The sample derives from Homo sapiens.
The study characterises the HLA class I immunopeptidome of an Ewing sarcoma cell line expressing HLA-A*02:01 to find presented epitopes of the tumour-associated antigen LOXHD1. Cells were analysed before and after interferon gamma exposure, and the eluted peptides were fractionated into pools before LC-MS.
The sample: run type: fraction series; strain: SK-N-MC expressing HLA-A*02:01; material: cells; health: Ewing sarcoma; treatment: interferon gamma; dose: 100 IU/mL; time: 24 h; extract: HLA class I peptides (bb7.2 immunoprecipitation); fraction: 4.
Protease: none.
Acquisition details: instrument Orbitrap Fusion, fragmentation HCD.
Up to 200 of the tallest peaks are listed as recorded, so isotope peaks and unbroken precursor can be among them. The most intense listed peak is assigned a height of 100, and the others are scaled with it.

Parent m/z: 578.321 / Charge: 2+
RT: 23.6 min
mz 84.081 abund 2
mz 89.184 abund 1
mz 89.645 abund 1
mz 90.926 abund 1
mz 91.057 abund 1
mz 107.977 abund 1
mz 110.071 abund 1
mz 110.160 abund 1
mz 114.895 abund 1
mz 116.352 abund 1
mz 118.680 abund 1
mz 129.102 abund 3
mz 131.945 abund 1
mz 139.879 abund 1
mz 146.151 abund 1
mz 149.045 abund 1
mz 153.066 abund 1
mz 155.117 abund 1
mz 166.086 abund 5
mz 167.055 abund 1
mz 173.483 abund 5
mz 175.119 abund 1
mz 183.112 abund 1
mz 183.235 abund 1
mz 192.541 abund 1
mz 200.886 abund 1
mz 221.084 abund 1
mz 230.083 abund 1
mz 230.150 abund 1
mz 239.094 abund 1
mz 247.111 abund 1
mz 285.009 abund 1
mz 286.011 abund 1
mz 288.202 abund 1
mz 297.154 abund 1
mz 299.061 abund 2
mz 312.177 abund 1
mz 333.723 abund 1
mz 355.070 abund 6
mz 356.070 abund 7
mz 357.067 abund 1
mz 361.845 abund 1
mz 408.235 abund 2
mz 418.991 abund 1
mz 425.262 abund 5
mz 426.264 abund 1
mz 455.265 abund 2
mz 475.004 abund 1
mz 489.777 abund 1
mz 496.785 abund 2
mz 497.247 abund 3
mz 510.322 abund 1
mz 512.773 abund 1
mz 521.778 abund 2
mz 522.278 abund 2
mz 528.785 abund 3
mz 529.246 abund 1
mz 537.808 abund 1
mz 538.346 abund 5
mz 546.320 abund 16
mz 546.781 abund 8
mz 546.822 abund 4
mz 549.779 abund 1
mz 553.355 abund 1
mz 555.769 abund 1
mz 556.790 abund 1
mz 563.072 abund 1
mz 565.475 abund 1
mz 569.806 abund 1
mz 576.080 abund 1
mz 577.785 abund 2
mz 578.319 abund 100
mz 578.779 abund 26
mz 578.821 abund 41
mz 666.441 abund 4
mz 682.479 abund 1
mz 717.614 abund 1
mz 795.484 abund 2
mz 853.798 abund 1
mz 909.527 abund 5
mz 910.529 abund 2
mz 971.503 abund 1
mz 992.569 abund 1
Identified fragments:
- y2, 288.202
- y3, 425.262
- y4, 538.346
- y5, 666.441
- y5++, 333.723
- y6, 795.484
- y7, 909.527
- y7++, 455.265
- y8++, 528.785
- b2, 247.111
- b8++, 512.773
- y3-NH3, 408.235
- y8-CH4SO, 992.569
- y8-CH4SO++, 496.785
- b2-CH4SO, 183.112
- b3-CH4SO, 297.154
- precursor-CH4SO++, 546.320
- precursor-NH3++, 569.806
- precursor++, 578.319
- immonium K-NH3, 84.081
- immonium H, 110.071
- y3 iso1, 426.264
- precursor-CH4SO++ iso1, 546.822
- precursor++ iso1, 578.821
- y7 iso1, 910.529
Leading candidate: VM(+15.99)NEKLHRL
Certainty: 0.99
Competing matches: n/a
Modified residues: oxidation on M2
Formula: C49H86N16O14S
Bonds covered: 8 of 8
From protein: Connector enhancer of kinase suppressor of ras 2 (CNKSR2, Q8WXI2)
Position in protein: 947-955
Order not fixed by the main ion series: none